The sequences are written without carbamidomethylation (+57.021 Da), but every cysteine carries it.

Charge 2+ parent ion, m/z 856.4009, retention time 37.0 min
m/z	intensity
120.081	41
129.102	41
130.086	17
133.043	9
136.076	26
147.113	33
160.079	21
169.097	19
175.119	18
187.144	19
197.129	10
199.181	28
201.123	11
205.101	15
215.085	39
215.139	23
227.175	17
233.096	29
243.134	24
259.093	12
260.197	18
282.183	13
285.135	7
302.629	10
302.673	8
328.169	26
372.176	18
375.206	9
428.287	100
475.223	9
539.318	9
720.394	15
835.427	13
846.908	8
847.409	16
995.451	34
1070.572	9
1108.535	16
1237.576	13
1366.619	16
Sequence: MTIEELCDYEPAIK - confident
Precursor error: +1.6 ppm
Explained intensity: 75%
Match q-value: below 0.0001
Source protein: long-chain-fatty-acid--CoA ligase (EmuJ_000078800, A0A087VXW2)
Position in protein: 674-687
Measured neutral mass: 1710.787 Da
Ions assigned: [(428.287, "y(4)"), (129.102, "y(1)-H2O"), (215.085, "b(2)-H2O"), (995.451, "y(8)"), (147.113, "y(1)"), (233.096, "b(2)"), (136.076, "immonium Y"), (328.169, "b(3)-H2O"), (243.134, "internal IE"), (215.139, "internal TI"), (169.097, "internal PA"), (187.144, "internal TI-CO"), (372.176, "internal IEE"), (260.197, "y(2)"), (130.086, "y(1)-NH3"), (1108.535, "y(9)"), (1366.619, "y(11)"), (205.101, "a(2)"), (720.394, "y(6)"), (282.183, "internal PAI"), (1237.576, "y(10)"), (835.427, "y(7)"), (259.093, "internal EE"), (197.129, "internal TI-H2O"), (133.043, "immonium C(cam)"), (475.223, "b(4)"), (539.318, "y(5)-H2O")]

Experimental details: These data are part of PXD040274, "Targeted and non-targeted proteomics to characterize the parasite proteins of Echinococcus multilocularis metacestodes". Sample from Echinococcus multilocularis. Recorded for this sample: material: metacestode vesicle tissue; method: nanoLC C18, Q Exactive, data-dependent label-free. Enzyme: trypsin. The technique used to fragment the peptides was HCD.